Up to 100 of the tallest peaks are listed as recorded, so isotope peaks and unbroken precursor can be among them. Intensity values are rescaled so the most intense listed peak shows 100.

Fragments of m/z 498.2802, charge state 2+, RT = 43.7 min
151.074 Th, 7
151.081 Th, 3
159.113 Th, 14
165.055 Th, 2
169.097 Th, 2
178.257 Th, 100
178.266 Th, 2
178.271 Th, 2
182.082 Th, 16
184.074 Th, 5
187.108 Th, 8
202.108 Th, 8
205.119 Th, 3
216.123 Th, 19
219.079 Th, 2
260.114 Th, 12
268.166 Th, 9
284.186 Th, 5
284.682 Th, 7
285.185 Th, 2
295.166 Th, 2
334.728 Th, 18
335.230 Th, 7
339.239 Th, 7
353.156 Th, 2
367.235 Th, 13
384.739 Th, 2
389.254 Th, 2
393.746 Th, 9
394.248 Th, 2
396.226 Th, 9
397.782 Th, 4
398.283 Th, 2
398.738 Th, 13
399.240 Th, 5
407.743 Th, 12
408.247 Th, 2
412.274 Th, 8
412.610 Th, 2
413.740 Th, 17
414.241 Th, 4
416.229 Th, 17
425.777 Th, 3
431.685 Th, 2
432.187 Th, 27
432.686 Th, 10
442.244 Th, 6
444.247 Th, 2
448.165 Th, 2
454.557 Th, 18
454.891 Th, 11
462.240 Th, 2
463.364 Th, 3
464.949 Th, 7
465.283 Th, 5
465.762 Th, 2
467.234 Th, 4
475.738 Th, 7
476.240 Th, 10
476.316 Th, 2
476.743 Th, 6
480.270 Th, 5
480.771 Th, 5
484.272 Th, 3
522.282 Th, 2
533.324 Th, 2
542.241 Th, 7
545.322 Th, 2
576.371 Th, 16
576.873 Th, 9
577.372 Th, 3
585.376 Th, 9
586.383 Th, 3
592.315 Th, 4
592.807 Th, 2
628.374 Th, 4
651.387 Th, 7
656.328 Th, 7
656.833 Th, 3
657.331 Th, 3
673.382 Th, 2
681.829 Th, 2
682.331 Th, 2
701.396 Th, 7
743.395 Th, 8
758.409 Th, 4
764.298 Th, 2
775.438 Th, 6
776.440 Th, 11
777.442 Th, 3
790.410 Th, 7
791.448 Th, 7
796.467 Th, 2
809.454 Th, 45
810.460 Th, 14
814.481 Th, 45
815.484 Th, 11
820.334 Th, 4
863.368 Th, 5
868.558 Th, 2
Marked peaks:
- a2, 159.113
- b2-H2O, 169.097
- y1, 182.082
- b2, 187.108
- y2, 295.166
- y7-H2O(2+), 396.226
- b8-H2O(2+), 398.738
- b8-H2O(2+) iso1, 399.240
- b8(2+), 407.743
- b8(2+) iso1, 408.247
- y5, 651.387
- b7, 701.396
- y7-H2O, 791.448
- b8-H2O, 796.467
- y7, 809.454
- y7 iso1, 810.460
- b8, 814.481
- b8 iso1, 815.484
Match: SVGTSRLLY
Probability: 99%
Lower-ranked matches: none close
Mass error: +1.1 ppm
Cleavages seen: 4 of 8
Source protein: Protein FAM13C (FAM13C, Q8NE31)
Location: 219-227
Taxon: Homo sapiens
Observed mass: 994.546 Da

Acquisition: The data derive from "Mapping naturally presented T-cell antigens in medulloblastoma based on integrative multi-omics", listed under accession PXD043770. This one is from Homo sapiens. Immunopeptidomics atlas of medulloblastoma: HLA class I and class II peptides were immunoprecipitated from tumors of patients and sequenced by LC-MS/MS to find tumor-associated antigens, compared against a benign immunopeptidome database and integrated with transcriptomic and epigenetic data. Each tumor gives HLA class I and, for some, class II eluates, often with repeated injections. Sample details: material: brain tumor tissue; clinical group: medulloblastoma; extract: HLA class I immunoprecipitation (W6/32). No protease step here; the peptides were measured undigested. Instrument: Orbitrap Fusion Lumos, CID.